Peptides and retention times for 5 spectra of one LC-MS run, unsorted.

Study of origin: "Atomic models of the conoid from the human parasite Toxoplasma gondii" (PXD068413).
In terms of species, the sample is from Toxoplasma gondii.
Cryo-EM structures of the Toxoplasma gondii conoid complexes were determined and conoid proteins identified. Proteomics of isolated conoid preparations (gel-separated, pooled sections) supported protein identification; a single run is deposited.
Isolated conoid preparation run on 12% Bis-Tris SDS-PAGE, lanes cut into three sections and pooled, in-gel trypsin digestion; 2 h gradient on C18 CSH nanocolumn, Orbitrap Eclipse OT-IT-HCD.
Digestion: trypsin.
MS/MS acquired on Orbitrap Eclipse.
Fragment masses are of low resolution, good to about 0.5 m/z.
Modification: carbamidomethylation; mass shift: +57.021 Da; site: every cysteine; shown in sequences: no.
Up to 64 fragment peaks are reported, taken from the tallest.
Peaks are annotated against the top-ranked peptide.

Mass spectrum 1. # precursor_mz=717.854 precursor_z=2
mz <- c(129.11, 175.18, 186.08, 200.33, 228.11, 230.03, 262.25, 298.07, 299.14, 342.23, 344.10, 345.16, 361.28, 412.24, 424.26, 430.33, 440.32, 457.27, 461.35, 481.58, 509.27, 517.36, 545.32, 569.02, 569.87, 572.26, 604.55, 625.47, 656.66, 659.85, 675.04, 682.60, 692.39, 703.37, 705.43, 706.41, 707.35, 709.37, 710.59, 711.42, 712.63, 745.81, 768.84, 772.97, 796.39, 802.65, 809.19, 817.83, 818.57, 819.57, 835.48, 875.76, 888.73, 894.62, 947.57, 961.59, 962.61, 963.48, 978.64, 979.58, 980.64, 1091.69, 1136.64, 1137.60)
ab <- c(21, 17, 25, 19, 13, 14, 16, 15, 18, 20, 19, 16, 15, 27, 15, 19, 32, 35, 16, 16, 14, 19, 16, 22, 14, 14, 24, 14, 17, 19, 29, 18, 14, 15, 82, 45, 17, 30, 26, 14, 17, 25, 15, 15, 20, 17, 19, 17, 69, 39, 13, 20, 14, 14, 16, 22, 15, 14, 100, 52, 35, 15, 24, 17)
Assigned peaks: 175.18 y_1+, 230.03 b_3+, 262.25 y_2+, 344.10 b_4+, 361.28 y_3+, 440.32 b_5-NH3+, 457.27 b_5+, 517.36 y_5+, 604.55 y_6+, 705.43 y_7+, 706.41 y_7+ M+1, 818.57 y_8+, 819.57 y_8+ M+1, 961.59 y_9-NH3+, 962.61 y_9-NH3+ M+1, 978.64 y_9+, 979.58 y_9+ M+1, 1091.69 y_10+
Peptide candidates:
#1 GGDNLCITSGVVSR (firm)
Retention time: 47.1 min

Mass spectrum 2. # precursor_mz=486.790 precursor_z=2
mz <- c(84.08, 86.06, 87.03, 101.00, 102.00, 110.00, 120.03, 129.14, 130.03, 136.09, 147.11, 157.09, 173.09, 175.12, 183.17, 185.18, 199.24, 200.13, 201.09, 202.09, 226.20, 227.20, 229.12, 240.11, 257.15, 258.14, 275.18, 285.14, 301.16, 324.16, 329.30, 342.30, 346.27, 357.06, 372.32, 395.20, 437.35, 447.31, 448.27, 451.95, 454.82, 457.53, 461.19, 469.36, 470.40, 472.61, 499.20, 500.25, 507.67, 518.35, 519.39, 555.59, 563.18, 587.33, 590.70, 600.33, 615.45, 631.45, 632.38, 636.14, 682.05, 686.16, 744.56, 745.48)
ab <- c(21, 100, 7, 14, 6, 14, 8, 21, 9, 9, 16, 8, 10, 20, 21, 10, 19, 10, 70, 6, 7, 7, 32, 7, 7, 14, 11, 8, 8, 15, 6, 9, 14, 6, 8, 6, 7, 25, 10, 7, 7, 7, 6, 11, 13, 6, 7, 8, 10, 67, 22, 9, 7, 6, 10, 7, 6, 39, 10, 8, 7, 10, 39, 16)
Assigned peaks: 86.06 imm(L/I), 129.14 y_1-H2O+, 147.11 y_1+, 201.09 a_2+, 229.12 b_2+, 257.15 y_2-H2O+, 258.14 y_2-NH3+, 275.18 y_2+, 324.16 b_3-H2O+, 329.30 y_3-NH3+, 342.30 b_3+, 346.27 y_3+, 437.35 b_4-H2O+, 447.31 y_4+, 448.27 y_4+ M+1, 518.35 y_5+, 519.39 y_5+ M+1, 631.45 y_6+, 632.38 y_6+ M+1, 744.56 y_7+, 745.48 y_7+ M+1
Peptide candidates:
#1 EVLLATAQK (firm)
Retention time: 25.6 min

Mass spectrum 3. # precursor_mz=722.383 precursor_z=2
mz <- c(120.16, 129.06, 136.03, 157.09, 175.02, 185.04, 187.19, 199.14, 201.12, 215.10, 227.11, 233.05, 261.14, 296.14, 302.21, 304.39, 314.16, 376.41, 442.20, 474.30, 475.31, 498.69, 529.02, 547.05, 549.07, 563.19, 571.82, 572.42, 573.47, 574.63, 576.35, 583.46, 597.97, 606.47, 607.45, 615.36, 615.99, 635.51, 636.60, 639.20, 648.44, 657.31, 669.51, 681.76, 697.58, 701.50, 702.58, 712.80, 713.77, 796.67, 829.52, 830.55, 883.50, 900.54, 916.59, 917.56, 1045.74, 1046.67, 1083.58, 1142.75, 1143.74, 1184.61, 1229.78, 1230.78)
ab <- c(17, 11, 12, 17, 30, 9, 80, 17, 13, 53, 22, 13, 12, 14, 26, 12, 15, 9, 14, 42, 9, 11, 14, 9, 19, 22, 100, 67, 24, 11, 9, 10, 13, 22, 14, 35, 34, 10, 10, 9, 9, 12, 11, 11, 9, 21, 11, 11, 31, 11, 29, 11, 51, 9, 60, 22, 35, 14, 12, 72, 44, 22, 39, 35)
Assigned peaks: 157.09 y_1-H2O+, 187.19 a_2+, 215.10 b_2+, 302.21 b_3+, 474.30 y_3+, 475.31 y_3+ M+1, 571.82 y_9++, 573.47 y_4+, 574.63 y_4+ M+1, 615.36 b_6+, 701.50 y_5+, 702.58 y_5+ M+1, 713.77 prec-H2O++, 829.52 y_6+, 830.55 y_6+ M+1, 916.59 y_7+, 917.56 y_7+ M+1, 1045.74 y_8+, 1046.67 y_8+ M+1, 1142.75 y_9+, 1143.74 y_9+ M+1, 1229.78 y_10+, 1230.78 y_10+ M+1
Peptide candidates:
#1 TLSPESQQVWLR (firm)
Retention time: 58.1 min

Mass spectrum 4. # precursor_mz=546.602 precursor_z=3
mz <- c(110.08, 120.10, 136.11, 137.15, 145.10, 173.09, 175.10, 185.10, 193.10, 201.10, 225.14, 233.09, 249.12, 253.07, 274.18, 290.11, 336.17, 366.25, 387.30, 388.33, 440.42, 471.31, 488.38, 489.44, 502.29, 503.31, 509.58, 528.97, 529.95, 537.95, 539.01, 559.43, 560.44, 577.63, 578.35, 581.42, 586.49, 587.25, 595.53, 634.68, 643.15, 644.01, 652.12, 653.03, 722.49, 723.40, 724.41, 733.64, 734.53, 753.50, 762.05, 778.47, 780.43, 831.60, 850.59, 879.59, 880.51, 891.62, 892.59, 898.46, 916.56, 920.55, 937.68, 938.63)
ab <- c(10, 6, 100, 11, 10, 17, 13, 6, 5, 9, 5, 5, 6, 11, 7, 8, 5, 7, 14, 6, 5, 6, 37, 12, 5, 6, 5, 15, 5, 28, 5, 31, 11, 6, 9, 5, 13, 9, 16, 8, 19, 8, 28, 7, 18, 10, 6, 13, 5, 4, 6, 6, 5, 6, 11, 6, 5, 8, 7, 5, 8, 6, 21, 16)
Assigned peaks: 110.08 imm(H), 136.11 imm(Y), 145.10 a_2+, 173.09 b_2+, 175.10 y_1+, 274.18 y_2+, 336.17 b_3+, 387.30 y_3+, 471.31 y_4-NH3+, 488.38 y_4+, 489.44 y_4+ M+1, 528.97 y_9-H2O++, 537.95 y_9++, 559.43 y_5+, 560.44 y_5+ M+1, 586.49 y_10-H2O++, 595.53 y_10++, 643.15 y_11-H2O++, 652.12 y_11++, 722.49 y_6+, 723.40 y_6+ M+1, 733.64 y_12++, 762.05 y_13++, 850.59 y_7+, 898.46 b_8-H2O+, 916.56 b_8+, 920.55 y_8-NH3+, 937.68 y_8+, 938.63 y_8+ M+1
Peptide candidates:
#1 DGYIDHSQYATLVR (firm)
Retention time: 52.5 min

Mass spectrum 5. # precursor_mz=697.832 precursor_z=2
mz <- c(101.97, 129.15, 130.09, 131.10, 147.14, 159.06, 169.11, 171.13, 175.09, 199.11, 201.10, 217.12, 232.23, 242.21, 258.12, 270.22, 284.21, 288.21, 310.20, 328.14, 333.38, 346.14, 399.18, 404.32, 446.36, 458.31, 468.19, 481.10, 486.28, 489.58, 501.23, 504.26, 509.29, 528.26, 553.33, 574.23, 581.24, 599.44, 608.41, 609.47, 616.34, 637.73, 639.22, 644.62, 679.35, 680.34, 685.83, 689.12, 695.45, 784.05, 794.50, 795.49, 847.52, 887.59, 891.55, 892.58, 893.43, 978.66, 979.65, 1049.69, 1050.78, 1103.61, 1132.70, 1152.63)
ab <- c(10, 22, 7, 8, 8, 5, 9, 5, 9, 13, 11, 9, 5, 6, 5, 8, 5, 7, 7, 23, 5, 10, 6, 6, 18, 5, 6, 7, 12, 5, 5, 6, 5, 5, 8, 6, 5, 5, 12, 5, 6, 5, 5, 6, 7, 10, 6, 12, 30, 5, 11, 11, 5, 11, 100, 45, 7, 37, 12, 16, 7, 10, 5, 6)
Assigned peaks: 175.09 y_1+, 199.11 b_2-H2O+, 217.12 b_2+, 232.23 y_2+, 328.14 b_3-H2O+, 333.38 y_3+, 346.14 b_3+, 399.18 b_4-H2O+, 404.32 y_4+, 446.36 y_9++, 486.28 b_5-H2O+, 504.26 b_5+, 608.41 y_6+, 609.47 y_6+ M+1, 689.12 prec-H2O++, 695.45 y_7+, 794.50 y_8+, 891.55 y_9+, 892.58 y_9+ M+1, 978.66 y_10+, 979.65 y_10+ M+1, 1049.69 y_11+, 1050.78 y_11+ M+1
Peptide candidates:
#1 ESEASPVSGFATGR (firm)
Retention time: 38.3 min